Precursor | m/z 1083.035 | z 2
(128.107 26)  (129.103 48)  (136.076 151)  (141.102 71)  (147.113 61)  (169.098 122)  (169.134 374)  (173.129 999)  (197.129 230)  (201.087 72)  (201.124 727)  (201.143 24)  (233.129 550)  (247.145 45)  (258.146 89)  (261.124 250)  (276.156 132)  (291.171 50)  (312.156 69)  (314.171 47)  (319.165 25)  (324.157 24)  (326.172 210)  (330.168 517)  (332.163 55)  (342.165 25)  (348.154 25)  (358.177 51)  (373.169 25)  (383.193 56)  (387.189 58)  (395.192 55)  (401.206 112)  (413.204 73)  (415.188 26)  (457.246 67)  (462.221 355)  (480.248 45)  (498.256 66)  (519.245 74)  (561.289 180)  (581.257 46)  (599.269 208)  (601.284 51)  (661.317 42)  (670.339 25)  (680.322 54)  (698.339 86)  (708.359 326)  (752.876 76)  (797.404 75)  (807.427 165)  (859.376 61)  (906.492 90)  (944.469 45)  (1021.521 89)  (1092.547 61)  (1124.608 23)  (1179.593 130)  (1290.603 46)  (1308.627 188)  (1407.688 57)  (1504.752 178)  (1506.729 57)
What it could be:
1. SIEAPYPVESADVVFVGEEK (firm)
Monoisotopic mass: 2164.0576 Da
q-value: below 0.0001
Taxon: Neurospora crassa
Fragment ions:
(128.107 26)(unassigned)  (129.103 48)(y1-H2O)  (136.076 151)(imm(Y))  (141.102 71)(internal AP-CO)  (147.113 61)(y1)  (169.098 122)(internal AP)  (169.134 374)(internal PV-CO)  (173.129 999)(a2)  (197.129 230)(internal PV)  (201.087 72)(internal EA)  (201.124 727)(b2)  (201.143 24)(unassigned)  (233.129 550)(internal PY-CO)  (247.145 45)(internal VF)  (258.146 89)(y2-H2O)  (261.124 250)(internal PY)  (276.156 132)(y2)  (291.171 50)(unassigned)  (312.156 69)(b3-H2O)  (314.171 47)(internal IEA)  (319.165 25)(unassigned)  (324.157 24)(unassigned)  (326.172 210)(internal PVE)  (330.168 517)(b3)  (332.163 55)(internal APY)  (342.165 25)(unassigned)  (348.154 25)(unassigned)  (358.177 51)(internal PYP)  (373.169 25)(unassigned)  (383.193 56)(b4-H2O)  (387.189 58)(y3-H2O)  (395.192 55)(unassigned)  (401.206 112)(b4)  (413.204 73)(internal PVES)  (415.188 26)(unassigned)  (457.246 67)(internal PYPV)  (462.221 355)(y4)  (480.248 45)(b5-H2O)  (498.256 66)(b5)  (519.245 74)(unassigned)  (561.289 180)(y5)  (581.257 46)(unassigned)  (599.269 208)(internal PVESAD)  (601.284 51)(unassigned)  (661.317 42)(b6)  (670.339 25)(unassigned)  (680.322 54)(unassigned)  (698.339 86)(unassigned)  (708.359 326)(y6)  (752.876 76)(y14²⁺)  (797.404 75)(unassigned)  (807.427 165)(y7)  (859.376 61)(unassigned)  (906.492 90)(y8)  (944.469 45)(unassigned)  (1021.521 89)(y9)  (1092.547 61)(y10)  (1124.608 23)(unassigned)  (1179.593 130)(y11)  (1290.603 46)(unassigned)  (1308.627 188)(y12)  (1407.688 57)(y13)  (1504.752 178)(y14)  (1506.729 57)(unassigned)

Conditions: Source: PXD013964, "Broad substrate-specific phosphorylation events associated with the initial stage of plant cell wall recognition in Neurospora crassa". Sample organism: Neurospora crassa. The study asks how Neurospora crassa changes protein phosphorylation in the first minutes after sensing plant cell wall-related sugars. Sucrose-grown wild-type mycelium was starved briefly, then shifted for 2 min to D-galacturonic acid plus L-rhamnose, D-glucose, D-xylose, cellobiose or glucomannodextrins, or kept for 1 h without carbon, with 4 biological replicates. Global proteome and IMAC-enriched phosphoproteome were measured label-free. The sample: strain: FGSC 2489; genotype: wild type; medium: Vogel's salts, pre-grown on 2% sucrose; treatment: D-xylose; dose: 2 mM; time: 2 minute. The protease here was trypsin. The instrument used was Q Exactive.